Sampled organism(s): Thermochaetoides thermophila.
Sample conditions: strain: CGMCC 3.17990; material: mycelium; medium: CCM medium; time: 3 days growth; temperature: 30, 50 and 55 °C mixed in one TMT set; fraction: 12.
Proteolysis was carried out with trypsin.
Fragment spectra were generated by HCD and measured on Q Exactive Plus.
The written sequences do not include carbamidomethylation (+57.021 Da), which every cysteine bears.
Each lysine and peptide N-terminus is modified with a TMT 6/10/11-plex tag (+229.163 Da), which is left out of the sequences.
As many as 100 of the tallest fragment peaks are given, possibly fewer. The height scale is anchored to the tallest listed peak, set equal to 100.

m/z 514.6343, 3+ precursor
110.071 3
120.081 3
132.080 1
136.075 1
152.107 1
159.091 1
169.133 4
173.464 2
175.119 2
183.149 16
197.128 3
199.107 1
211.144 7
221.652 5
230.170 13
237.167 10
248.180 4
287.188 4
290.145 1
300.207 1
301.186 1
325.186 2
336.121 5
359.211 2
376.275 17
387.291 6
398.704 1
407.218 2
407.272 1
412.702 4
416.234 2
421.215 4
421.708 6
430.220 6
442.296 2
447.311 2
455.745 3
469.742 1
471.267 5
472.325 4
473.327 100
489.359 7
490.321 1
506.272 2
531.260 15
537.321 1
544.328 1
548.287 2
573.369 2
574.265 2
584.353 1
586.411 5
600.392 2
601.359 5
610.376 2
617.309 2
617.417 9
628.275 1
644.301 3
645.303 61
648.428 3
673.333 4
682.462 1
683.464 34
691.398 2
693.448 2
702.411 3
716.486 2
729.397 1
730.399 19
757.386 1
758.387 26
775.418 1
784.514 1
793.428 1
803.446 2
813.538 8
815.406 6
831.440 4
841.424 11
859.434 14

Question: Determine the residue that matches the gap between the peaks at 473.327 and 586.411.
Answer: The gap amounts to 113.084; the matching residue is leucine or isoleucine (L/I) at residue mass 113.084.

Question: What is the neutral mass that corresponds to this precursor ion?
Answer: 1540.881 Da, found by subtracting 1.00728 from the m/z and multiplying the difference by 3.

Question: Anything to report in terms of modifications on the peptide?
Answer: None to report.

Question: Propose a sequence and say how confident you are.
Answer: EGDNLTPLPK, high

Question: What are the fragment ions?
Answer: int PL-CO (183.149); int TP (199.107); int PL (211.144); intact tag (230.170); y2++ (237.167); b1 (359.211); y1 (376.275); b2 (416.234); y2 (473.327); b3 (531.260); y3 (586.411); a4 (617.309); b4-NH3 (628.275); b4 (645.303); y4 (683.464); b5 (758.387); y5 (784.514); a6 (831.440); b6-H2O (841.424); b6 (859.434)

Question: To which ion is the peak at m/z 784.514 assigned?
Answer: The ion y5 gives the peak at m/z 784.514; it corresponds to the last 5 residues (TPLPK), charge 1+.